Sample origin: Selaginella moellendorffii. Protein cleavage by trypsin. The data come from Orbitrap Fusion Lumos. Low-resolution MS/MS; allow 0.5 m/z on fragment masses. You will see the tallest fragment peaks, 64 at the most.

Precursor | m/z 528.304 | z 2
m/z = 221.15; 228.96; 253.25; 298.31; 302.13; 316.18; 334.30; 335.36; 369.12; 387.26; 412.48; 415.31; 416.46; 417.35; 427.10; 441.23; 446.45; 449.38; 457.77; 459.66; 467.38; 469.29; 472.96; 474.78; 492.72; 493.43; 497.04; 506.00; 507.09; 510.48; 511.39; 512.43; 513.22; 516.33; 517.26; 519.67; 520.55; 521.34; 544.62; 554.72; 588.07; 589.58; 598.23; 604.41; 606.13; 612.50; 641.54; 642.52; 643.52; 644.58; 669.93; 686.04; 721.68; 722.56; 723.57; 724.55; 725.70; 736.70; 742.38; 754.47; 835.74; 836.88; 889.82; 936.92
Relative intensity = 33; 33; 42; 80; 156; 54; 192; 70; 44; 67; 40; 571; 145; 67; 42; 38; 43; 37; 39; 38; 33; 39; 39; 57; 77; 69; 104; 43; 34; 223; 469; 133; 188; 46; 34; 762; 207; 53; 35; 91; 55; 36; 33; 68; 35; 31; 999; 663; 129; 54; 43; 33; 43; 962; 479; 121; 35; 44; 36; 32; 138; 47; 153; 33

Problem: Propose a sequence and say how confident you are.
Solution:
1) SDVLPPILTT (prob. 0.98)

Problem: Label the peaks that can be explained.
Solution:
- y2, 221.15
- y3, 334.30
- y6, 641.54
- b3, 302.13
- b4, 415.31
- b5, 512.43
- b7, 722.56
- b8 or y8-H2O, 835.74
- p-H2O++, 519.67
- b4 M+1, 416.46
- b7 M+1, 723.57

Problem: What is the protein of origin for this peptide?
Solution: Phospholipase D (SELMODRAFT_267774, D8RUM2), residues 795 to 804; number of other genes with the same peptide: 1.

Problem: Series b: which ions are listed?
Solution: b3, b4, b5 and b7.